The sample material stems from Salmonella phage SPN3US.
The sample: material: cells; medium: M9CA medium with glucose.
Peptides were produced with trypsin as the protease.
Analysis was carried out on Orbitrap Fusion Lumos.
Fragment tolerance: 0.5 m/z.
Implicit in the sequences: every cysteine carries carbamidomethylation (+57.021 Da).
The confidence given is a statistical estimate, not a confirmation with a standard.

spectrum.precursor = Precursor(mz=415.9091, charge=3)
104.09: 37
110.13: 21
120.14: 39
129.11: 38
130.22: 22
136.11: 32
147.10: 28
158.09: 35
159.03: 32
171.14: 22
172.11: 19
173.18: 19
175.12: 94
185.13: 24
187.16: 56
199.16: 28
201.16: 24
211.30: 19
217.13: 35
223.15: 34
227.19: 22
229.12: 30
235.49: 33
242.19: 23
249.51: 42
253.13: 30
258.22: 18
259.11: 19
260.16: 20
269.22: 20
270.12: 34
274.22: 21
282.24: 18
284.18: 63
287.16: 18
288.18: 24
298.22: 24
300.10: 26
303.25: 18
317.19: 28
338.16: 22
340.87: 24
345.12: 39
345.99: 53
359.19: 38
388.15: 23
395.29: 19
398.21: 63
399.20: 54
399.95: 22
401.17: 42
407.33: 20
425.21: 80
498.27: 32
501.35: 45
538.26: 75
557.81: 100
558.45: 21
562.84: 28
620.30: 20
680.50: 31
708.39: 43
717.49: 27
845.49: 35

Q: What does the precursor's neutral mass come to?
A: 1244.705 Da, obtained as 3 × (m/z − 1.00728).

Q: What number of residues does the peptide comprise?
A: 10 residues in total.

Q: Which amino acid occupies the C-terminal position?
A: Residue: arginine (R).

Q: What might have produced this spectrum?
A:
1) MLRPPLLSYR (firm, 99%)

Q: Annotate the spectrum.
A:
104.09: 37 imm M
110.13: 21 n/a
120.14: 39 n/a
129.11: 38 n/a
130.22: 22 n/a
136.11: 32 imm Y
147.10: 28 n/a
158.09: 35 n/a
159.03: 32 n/a
171.14: 22 n/a
172.11: 19 n/a
173.18: 19 n/a
175.12: 94 y1
185.13: 24 n/a
187.16: 56 n/a
199.16: 28 n/a
201.16: 24 b3^2+
211.30: 19 n/a
217.13: 35 a2
223.15: 34 n/a
227.19: 22 b2-18
229.12: 30 n/a
235.49: 33 n/a
242.19: 23 n/a
249.51: 42 n/a
253.13: 30 n/a
258.22: 18 n/a
259.11: 19 n/a
260.16: 20 n/a
269.22: 20 n/a
270.12: 34 n/a
274.22: 21 n/a
282.24: 18 n/a
284.18: 63 n/a
287.16: 18 n/a
288.18: 24 n/a
298.22: 24 b5^2+
300.10: 26 n/a
303.25: 18 n/a
317.19: 28 y5-18^2+
338.16: 22 y2
340.87: 24 n/a
345.12: 39 n/a
345.99: 53 n/a
359.19: 38 n/a
388.15: 23 n/a
395.29: 19 n/a
398.21: 63 n/a
399.20: 54 n/a
399.95: 22 n/a
401.17: 42 b3
407.33: 20 n/a
425.21: 80 y3
498.27: 32 b4
501.35: 45 y8^2+
538.26: 75 y4
557.81: 100 y9^2+
558.45: 21 n/a
562.84: 28 n/a
620.30: 20 n/a
680.50: 31 n/a
708.39: 43 b6
717.49: 27 n/a
845.49: 35 y7

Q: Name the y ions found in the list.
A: y1, y2, y3, y4, y7, y8 and y9.